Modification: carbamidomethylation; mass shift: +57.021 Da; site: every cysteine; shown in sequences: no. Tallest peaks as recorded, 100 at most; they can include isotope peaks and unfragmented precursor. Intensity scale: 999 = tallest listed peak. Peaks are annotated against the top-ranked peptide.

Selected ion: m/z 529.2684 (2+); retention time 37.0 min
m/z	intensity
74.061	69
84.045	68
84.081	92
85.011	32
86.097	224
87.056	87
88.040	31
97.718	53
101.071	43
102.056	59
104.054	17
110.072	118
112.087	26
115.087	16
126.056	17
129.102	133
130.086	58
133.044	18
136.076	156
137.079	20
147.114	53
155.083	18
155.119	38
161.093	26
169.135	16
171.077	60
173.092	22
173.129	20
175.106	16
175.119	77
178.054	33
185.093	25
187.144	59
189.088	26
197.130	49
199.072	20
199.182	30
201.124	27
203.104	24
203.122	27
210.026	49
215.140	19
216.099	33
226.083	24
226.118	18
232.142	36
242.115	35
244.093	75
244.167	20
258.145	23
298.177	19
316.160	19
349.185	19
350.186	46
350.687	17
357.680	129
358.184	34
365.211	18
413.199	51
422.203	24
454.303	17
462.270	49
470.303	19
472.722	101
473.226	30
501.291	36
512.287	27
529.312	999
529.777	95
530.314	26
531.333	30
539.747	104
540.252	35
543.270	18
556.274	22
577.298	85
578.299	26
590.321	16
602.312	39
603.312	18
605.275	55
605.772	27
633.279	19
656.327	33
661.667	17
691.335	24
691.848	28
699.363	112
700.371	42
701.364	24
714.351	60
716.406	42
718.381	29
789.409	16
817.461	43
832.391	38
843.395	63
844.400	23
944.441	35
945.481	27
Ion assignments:
175.12  y1
349.19  y3
462.27  y4
577.30  y5
714.35  y6
357.68  y6 2+
843.40  y7
422.20  y7 2+
944.44  y8
472.72  y8 2+
215.14  b2
413.20  y7-H2O 2+
197.13  b2-H2O
691.34  b6-H2O
187.14  a2
74.06  imm(T)
84.05  imm(E-H2O)
86.10  imm(L/I)
88.04  imm(D)
102.06  imm(E)
110.07  imm(H)
112.09  imm(R-NH3)
358.18  y6 2+ 13C
473.23  y8 2+ 13C
578.30  y5 13C
844.40  y7 13C
Likeliest peptide: ITEHDLSSR
Assignment confidence: confident
Could also be: none found
Modified residues: none | Precursor error: +2.1 ppm | Share of listed intensity explained: 30% | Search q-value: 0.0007 | Stretches of unproven order: none

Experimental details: The sample comes from Drosophila melanogaster. The sample: material: whole adult flies; extract: anti-GFP immunoprecipitate. Protein cleavage by trypsin. The spectra were recorded on Q Exactive.